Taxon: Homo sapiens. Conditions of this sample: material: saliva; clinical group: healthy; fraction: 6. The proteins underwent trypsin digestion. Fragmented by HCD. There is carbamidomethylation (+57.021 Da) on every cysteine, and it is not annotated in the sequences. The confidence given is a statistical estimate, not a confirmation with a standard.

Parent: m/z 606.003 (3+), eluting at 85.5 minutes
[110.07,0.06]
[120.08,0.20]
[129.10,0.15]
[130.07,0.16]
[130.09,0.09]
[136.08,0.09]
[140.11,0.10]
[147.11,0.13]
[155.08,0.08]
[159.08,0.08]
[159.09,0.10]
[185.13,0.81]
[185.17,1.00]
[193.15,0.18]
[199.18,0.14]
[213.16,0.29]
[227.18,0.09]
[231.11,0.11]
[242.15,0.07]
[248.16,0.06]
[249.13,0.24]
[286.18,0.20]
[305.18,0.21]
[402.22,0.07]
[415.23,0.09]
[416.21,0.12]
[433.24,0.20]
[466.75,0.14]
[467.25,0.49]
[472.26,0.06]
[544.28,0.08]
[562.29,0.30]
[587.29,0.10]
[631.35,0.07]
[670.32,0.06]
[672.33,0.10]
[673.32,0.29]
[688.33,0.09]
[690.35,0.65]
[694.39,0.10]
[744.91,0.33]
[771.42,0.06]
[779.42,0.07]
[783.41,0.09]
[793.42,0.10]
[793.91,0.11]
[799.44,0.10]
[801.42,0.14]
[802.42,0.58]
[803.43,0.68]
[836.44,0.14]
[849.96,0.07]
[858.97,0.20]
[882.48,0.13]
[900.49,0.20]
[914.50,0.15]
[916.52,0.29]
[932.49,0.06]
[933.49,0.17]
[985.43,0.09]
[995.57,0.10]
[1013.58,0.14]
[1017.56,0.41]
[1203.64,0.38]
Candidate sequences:
* [Acetyl]-VLETKWTLLQEQGTK (prob. 75%)
* VLETK[Acetyl]WTLLQEQGTK (prob. 25%)
The doubt is over which residue is modified.
Taxon: Homo sapiens
Neutral mass: 1814.987 Da
Peak assignments (first sequence): 129.10 is y1-H2O, 130.09 is y1-NH3, 147.11 is y1, 159.08 is int. GT, 159.09 is Imm-W, 227.18 is a2, 242.15 is int. LQ, 248.16 is y2, 305.18 is y3, 402.22 is y7²⁺, 415.23 is y4-H2O, 416.21 is y4-NH3, 433.24 is y4, 467.25 is b4-H2O, 544.28 is y5-H2O, 562.29 is y5, 672.33 is y6-H2O, 673.32 is y6-NH3, 690.35 is y6, 799.44 is b6, 803.43 is y7, 882.48 is b7-H2O, 900.49 is b7, 916.52 is y8, 995.57 is b8-H2O, 1013.58 is b8, 1017.56 is y9, 1203.64 is y10